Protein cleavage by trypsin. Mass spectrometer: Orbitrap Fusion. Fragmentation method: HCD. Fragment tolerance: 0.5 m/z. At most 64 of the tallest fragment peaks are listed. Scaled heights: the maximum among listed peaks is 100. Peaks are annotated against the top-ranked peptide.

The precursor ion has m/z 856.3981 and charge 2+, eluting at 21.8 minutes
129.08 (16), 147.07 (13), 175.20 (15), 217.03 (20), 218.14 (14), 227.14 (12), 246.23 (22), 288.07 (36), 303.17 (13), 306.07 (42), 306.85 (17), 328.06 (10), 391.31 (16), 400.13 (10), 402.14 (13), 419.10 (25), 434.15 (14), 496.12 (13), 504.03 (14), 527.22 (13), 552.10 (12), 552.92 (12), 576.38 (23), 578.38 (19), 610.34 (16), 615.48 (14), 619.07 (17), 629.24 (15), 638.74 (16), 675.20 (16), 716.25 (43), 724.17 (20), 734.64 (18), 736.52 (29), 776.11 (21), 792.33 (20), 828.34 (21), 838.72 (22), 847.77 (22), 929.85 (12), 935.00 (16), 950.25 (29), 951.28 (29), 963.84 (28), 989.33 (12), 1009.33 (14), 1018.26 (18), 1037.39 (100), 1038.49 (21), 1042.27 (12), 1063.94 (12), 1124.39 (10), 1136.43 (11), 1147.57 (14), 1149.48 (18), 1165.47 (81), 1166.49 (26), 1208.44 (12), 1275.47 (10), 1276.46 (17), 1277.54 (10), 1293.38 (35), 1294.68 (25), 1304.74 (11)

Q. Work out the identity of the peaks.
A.
175.20	y1 +R
246.23	y2 +A
576.38	y5 +SQD
776.11	y7 +AE
950.25	y9 +SS
1037.39	y10 +S
1165.47	y11 +Q
1293.38	y12 +Q
306.07	b3 +FSA
419.10	b4 +L
675.20	b6 +QQ
1136.43	b11
1275.47	y12-H2O
1276.46	y12-NH3
217.03	b2-H2O
288.07	b3-H2O
989.33	b10-H2O
391.31	a4
1038.49	y10 13C
1166.49	y11 13C
1277.54	y12-NH3 13C

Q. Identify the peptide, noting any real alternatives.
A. FSALQQSSSAESQDAR [near certain, 99%]

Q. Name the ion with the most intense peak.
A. The m/z 1037.39 peak is y10, meaning the last 10 residues (SSSAESQDAR), charge 1+.